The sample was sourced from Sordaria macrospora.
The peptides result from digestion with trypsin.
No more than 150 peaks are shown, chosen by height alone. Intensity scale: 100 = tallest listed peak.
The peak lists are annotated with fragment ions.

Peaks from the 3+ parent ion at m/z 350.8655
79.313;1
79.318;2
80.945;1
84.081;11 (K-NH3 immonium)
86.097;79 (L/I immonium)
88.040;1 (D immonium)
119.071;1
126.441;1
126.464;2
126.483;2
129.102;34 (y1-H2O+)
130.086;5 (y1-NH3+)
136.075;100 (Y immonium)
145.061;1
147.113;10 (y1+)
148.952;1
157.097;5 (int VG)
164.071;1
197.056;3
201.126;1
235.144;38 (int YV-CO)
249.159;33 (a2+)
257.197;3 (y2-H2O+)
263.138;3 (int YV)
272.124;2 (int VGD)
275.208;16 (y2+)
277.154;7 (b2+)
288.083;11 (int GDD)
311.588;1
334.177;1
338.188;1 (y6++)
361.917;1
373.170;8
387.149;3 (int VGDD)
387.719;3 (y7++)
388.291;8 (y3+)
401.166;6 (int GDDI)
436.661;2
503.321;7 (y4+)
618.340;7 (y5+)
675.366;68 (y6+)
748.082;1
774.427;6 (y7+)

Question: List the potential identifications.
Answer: LYVGDDIKK (0.99)

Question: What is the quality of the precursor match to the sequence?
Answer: Since the calculated m/z is 350.8658, the error works out to -1.0 ppm.

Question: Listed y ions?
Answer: y1, y2, y3, y4, y5, y6 and y7.

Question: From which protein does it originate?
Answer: Uncharacterized protein (SMACR_05055, A0A8S8ZWZ1), residues 260 to 268.

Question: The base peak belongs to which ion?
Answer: For m/z 136.075, the assignment is Y immonium: the immonium ion of tyrosine.